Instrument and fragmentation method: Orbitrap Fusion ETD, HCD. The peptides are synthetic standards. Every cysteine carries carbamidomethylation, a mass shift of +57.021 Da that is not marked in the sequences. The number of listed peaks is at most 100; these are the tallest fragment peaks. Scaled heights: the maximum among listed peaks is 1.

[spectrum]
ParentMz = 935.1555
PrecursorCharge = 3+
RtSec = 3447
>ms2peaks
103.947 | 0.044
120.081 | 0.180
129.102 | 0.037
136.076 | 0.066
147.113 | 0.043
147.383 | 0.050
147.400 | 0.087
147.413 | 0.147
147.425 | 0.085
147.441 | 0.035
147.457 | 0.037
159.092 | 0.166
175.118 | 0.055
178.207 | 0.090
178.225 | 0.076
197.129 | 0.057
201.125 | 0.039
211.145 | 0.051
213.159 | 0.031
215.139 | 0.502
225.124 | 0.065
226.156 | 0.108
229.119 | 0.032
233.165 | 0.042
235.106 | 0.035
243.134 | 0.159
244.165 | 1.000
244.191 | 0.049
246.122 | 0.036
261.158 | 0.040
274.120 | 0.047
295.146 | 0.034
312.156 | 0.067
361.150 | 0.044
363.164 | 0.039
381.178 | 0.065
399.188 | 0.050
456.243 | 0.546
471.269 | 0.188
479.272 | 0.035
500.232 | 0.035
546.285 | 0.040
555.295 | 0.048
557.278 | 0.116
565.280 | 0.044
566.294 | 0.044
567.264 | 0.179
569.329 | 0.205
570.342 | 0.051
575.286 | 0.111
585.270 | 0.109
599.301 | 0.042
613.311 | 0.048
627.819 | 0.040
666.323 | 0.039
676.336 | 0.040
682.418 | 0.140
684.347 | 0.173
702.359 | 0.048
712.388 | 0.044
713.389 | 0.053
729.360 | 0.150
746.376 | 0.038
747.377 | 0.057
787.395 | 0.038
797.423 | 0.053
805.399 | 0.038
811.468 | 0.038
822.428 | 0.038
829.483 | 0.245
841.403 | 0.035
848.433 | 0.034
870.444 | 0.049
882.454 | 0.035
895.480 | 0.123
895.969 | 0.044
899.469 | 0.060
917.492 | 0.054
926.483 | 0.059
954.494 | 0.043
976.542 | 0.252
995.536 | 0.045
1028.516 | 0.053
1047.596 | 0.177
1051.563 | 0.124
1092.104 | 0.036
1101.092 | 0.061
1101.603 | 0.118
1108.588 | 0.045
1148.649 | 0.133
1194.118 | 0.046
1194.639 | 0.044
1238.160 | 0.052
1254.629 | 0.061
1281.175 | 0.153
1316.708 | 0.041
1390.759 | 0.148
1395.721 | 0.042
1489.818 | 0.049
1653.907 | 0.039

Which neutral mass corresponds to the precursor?
Neutral mass = 3 × (m/z − 1.00728) = 2802.445 Da.

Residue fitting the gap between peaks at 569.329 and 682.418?
Difference 113.089, in line with leucine or isoleucine (L/I) (residue mass 113.084).

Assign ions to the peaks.
147.113,y1
244.165,y2
456.243,y4
569.329,y5
682.418,y6
829.483,y7
976.542,y8
1047.596,y9
1148.649,y10
1390.759,y13
1489.818,y14
895.480,y16++
1051.563,y19++
1101.092,y20++
1194.118,y21++
1281.175,y23++
243.134,b2
702.359,b6
129.102,y1-H2O
226.156,y2-H2O
811.468,y7-H2O
566.294,y10-NH3++
1316.708,y12-NH3
1092.104,y20-H2O++
225.124,b2-H2O
312.156,b3-H2O
399.188,b4-H2O
585.270,b5-H2O
684.347,b6-H2O
797.423,b7-H2O
1395.721,b12-H2O
870.444,b16-NH3++
215.139,a2
201.125,int LS
211.145,int LP
213.159,int VL
233.165,int FI-CO
246.122,int SW-CO
261.158,int FI
274.120,int SW
295.146,int FF
361.150,int SSW
479.272,int AFFI
500.232,int AQHY
120.081,F immonium
136.076,Y immonium
159.092,W immonium
570.342,y5 isotope
895.969,y16++ isotope
1101.603,y20++ isotope
1194.639,y21++ isotope

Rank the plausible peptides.
ELSSWVLAQHYVGNATAFFILPDPK
Probability correct: 0.99
Other contenders: none in contention

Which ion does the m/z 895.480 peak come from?
m/z 895.480 is identified as y16++, representing the last 16 residues (HYVGNATAFFILPDPK), charge 2+.